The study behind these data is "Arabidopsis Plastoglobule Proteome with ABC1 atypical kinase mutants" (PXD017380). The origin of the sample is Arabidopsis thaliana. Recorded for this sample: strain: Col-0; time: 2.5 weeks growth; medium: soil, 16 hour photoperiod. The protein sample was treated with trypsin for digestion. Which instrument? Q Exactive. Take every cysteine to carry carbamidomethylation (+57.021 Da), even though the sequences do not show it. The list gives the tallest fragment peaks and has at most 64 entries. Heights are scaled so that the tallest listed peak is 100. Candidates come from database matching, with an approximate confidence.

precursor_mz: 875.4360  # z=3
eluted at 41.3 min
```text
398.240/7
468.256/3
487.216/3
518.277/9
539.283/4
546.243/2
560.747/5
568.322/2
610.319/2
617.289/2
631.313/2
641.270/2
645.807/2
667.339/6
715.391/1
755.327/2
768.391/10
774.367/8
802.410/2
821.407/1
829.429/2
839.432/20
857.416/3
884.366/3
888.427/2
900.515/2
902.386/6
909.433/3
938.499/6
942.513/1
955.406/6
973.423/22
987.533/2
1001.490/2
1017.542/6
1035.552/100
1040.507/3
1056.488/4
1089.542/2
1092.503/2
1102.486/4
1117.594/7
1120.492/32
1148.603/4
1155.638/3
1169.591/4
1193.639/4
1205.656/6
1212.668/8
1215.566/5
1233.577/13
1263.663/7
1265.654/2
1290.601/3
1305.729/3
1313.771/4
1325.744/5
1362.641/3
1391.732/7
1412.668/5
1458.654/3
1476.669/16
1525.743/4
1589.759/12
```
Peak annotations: 539.283 (y5), 610.319 (y6), 667.339 (y7), 768.391 (y8), 839.432 (y9), 938.499 (y10), 1035.552 (y11), 518.277 (y11++), 1205.656 (y13), 1391.732 (y15), 641.270 (b5), 755.327 (b7), 902.386 (b8), 973.423 (b9), 487.216 (b9++), 1120.492 (b10), 560.747 (b10++), 1233.577 (b11), 617.289 (b11++), 1290.601 (b12), 645.807 (b12++), 1476.669 (b14), 1589.759 (b15), 821.407 (y9-H2O), 1017.542 (y11-H2O), 884.366 (b8-H2O), 955.406 (b9-H2O), 1056.488 (b10-CH4SO), 1102.486 (b10-H2O), 1215.566 (b11-H2O), 1412.668 (b14-CH4SO), 1458.654 (b14-H2O), 1525.743 (b15-CH4SO), 1092.503 (a10)
Proposed peptide: EHNM[Oxidation]LGGFAFIGEGIPVATGAAFSSK (99%)
Modified residues: oxidation on M4
Formula: C118H178N30O36S
Precursor mass error: +4.6 ppm
Intensity explained: 76%
Bond coverage: 16 of 25
Neutral mass: 2623.286 Da